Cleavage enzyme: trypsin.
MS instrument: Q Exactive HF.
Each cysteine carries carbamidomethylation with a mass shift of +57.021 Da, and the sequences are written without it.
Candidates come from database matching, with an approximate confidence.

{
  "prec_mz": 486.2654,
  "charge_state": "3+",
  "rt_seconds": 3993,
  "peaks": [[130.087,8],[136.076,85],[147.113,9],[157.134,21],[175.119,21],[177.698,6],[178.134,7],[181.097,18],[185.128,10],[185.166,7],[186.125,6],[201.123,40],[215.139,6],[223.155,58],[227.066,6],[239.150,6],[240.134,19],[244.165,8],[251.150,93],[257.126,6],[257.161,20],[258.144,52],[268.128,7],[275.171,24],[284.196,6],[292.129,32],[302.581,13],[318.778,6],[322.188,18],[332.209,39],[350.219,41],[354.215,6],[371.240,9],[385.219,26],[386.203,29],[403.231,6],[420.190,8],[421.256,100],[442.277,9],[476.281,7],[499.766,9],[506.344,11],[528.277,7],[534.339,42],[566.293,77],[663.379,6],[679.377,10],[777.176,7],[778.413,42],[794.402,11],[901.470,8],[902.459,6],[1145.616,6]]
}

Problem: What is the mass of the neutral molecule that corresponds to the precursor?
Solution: The value is 1455.774 Da, the product of (m/z − 1.00728) and 3.

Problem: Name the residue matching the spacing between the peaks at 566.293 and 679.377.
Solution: The interval measures 113.084 and matches leucine or isoleucine (L/I), residue mass 113.084.

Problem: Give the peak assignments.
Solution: 147.11 is y1 +K | 275.17 is y2 +Q | 403.23 is y3 +Q | 566.29 is y4 +Y | 679.38 is y5 +I | 794.40 is y6 +D | 251.15 is b2 +HL | 350.22 is b3 +V | 421.26 is b4 +A | 534.34 is b5 +L | 663.38 is b6 +E | 778.41 is b7 +D | 130.09 is y1-NH3 | 257.16 is y2-H2O | 258.14 is y2-NH3 | 385.22 is y3-H2O | 386.20 is y3-NH3 | 332.21 is b3-H2O | 223.16 is a2 | 506.34 is a5 | 157.13 is int AL-CO | 185.13 is int AL | 257.13 is int QQ | 284.20 is int LVA | 292.13 is int YQ | 420.19 is int YQQ | 136.08 is imm. Y

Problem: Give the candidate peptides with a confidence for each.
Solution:
  HLVALEDIYQQK [almost certain]

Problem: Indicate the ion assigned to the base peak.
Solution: The peak at m/z 421.256 belongs to b4, i.e. the first 4 residues (HLVA), charge 1+.

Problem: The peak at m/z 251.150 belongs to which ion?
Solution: m/z 251.150 corresponds to b2, i.e. the first 2 residues (HL), charge 1+.

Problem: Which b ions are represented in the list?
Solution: b2, b3, b4, b5, b6 and b7.

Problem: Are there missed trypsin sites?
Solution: Zero missed sites.